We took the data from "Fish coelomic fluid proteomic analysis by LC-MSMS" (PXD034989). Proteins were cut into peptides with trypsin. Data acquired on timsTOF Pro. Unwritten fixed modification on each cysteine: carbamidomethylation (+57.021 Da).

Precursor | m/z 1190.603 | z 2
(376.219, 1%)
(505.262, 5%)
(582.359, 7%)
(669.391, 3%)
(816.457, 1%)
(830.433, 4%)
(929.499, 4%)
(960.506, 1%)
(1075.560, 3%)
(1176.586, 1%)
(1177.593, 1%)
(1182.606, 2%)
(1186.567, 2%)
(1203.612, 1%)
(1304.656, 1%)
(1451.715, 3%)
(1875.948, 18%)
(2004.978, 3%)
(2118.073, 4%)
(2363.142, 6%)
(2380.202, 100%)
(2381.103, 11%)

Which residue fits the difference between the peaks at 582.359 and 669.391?
The step is 87.032; serine (S) has residue mass 87.032 and matches it.

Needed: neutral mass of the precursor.
2379.191 Da, i.e. (m/z − 1.00728) × 2.

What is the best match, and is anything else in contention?
- YVLEPEVVFQTDGSFSPGPLAK (secure)

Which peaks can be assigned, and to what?
376.22 → b3
505.26 → b4
582.36 → y6
669.39 → y7
816.46 → y8
830.43 → b7
929.50 → b8
960.51 → y10
1075.56 → y11
1176.59 → y12
1177.59 → y12 13C
1304.66 → y13
1451.72 → y14
1875.95 → y18
2004.98 → y19
2118.07 → y20
2380.20 → p

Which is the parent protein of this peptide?
UDP-glucose ceramide glucosyltransferase-like 1 (UGGT1, A0A674DJW3, Salmo trutta), residues 1076 to 1097.

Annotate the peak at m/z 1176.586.
The ion y12 gives the peak at m/z 1176.586; it corresponds to the last 12 residues (TDGSFSPGPLAK), charge 1+.

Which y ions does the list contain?
y6, y7, y8, y10, y11, y12, y13, y14, y18, y19 and y20.